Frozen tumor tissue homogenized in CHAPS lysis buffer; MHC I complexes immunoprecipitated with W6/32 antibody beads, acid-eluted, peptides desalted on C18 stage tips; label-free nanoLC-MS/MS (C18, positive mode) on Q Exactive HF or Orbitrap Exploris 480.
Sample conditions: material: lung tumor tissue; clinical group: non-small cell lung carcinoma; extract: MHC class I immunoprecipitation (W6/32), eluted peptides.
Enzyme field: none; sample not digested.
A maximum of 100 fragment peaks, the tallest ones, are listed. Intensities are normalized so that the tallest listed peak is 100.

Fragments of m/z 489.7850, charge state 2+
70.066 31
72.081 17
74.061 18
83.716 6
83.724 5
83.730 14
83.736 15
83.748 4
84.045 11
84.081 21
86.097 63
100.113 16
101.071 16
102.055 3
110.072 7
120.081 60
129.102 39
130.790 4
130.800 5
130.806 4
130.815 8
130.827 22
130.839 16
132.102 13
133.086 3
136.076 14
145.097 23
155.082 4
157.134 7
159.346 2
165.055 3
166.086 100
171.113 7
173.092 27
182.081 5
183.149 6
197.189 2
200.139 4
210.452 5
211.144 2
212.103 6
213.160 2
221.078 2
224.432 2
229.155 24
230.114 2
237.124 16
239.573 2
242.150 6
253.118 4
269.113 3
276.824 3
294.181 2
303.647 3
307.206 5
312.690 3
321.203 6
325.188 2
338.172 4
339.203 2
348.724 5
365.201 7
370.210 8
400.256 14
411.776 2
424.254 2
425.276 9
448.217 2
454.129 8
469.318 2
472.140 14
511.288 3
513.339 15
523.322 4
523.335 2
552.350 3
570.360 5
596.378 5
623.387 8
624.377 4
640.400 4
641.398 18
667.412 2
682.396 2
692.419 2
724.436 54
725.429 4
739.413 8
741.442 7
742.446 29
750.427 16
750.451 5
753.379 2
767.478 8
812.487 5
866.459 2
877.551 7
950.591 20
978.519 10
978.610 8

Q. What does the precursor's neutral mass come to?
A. Take the m/z, subtract 1.00728, multiply what remains by 2, and you get 977.555 Da.

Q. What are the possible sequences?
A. TAKVIQTAF
How sure: 99%

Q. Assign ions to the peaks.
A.
- imm V, 72.081
- a(1), 74.061
- imm Q-NH3, 84.045
- imm K-NH3, 84.081
- imm L/I, 86.097
- imm Q, 101.071
- imm F, 120.081
- a(2), 145.097
- b(2)-H2O, 155.082
- y(1), 166.086
- b(2), 173.092
- int(AK), 200.139
- int(QT-H2O), 212.103
- int(VI), 213.160
- int(QT), 230.114
- y(2), 237.124
- int(IQ), 242.150
- b(6)-NH3++, 312.690
- b(6)++, 321.203
- y(3), 338.172
- b(4), 400.256
- y(4)-H2O, 448.217
- b(5), 513.339
- b(6)-H2O, 623.387
- b(6)-NH3, 624.377
- b(6), 641.398
- b(7)-H2O, 724.436
- b(7), 742.446